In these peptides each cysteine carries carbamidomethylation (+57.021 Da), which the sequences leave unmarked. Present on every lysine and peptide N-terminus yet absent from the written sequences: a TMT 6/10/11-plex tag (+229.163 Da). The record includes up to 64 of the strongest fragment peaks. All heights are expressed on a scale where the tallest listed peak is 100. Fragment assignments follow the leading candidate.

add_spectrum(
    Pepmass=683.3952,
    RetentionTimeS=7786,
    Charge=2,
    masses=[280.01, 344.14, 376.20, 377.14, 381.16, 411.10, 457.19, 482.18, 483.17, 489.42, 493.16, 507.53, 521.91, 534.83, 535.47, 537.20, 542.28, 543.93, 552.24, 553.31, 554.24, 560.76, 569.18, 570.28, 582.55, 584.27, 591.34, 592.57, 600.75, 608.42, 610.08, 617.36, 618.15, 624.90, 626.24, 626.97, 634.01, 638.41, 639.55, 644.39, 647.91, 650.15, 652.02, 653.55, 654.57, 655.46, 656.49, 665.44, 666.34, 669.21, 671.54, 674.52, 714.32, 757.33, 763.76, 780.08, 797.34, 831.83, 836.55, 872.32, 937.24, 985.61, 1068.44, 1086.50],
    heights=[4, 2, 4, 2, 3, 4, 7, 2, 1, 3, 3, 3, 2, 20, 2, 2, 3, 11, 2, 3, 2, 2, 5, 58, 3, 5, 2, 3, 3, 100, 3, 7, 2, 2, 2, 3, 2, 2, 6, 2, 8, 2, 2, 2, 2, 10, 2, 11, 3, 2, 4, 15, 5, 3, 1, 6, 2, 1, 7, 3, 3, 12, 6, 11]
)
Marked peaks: {"y2": 280.01, "y3": 381.16, "b5": 757.33, "b6": 872.32, "b7": 985.61, "b8": 1086.50, "b8-H2O": 1068.44, "precursor-H2O^2+": 674.52}
Best match: ILSITDLTFN (prob. 75%)
Neutral mass: 1364.776 Da

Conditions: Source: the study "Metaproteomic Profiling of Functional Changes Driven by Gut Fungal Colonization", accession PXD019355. Sample: Mus musculus. Conditions of this sample: material: jejunal tissue. Proteins were cut into peptides with trypsin. Mass spectrometer: Orbitrap Fusion Lumos. Fragmentation method: CID. Fragment tolerance: 0.5 m/z.